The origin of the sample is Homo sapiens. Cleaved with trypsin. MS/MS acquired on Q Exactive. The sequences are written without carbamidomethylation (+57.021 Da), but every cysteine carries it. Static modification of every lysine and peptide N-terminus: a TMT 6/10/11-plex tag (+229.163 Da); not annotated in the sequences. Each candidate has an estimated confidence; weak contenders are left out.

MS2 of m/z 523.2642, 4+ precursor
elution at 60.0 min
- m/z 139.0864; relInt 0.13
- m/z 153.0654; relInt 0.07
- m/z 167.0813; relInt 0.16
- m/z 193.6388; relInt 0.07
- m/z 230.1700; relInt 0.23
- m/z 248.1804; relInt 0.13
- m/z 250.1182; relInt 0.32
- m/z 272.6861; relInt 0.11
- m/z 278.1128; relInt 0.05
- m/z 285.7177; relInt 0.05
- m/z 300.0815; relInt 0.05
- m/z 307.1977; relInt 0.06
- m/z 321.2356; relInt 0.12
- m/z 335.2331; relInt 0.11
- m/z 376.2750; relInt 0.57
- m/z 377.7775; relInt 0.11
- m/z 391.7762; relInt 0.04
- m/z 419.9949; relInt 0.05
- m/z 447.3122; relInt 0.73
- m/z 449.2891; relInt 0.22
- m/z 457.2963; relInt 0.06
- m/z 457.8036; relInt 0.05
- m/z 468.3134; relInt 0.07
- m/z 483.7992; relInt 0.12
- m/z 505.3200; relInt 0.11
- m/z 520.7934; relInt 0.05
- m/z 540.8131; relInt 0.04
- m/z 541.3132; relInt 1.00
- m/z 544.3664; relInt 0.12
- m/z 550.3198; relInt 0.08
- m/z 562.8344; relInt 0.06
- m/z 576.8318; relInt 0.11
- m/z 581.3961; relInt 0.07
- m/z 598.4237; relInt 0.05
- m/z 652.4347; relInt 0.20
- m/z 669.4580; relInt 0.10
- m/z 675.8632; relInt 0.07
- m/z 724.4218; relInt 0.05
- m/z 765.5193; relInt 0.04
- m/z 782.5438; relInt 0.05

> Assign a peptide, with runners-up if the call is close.
1) RVIAIDS[+79.9663]DAES[+79.9663]PAK [0.99]

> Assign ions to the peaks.
  541.3132 b8-H3PO4^2
  447.3122 y2
  376.2750 y1
  230.1700 cleaved tag
  449.2891 b6^2
  652.4347 b4-NH3
  544.3664 y3
  483.7992 b7-H3PO4^2
  335.2331 b4^2
  272.6861 y3^2
  576.8318 b9-H3PO4^2
  669.4580 b4
  581.3961 b3-NH3
  193.6388 b1^2
  468.3134 b2-NH3
  307.1977 y4-H3PO4^2
  598.4237 b3
  782.5438 b5
  391.7762 b5^2
  765.5193 b5-NH3

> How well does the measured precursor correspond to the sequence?
The calculated m/z comes out at 523.2639, for an error of +0.6 ppm.

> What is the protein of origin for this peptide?
Retinoblastoma-like protein 1 (RBL1, P28749), residues 1031 to 1044.

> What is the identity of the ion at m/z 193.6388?
m/z: 193.6388 | Ion: b1^2 | Description: the first residue (R), charge 2+

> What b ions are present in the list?
b1, b3, b4, b5 and b6.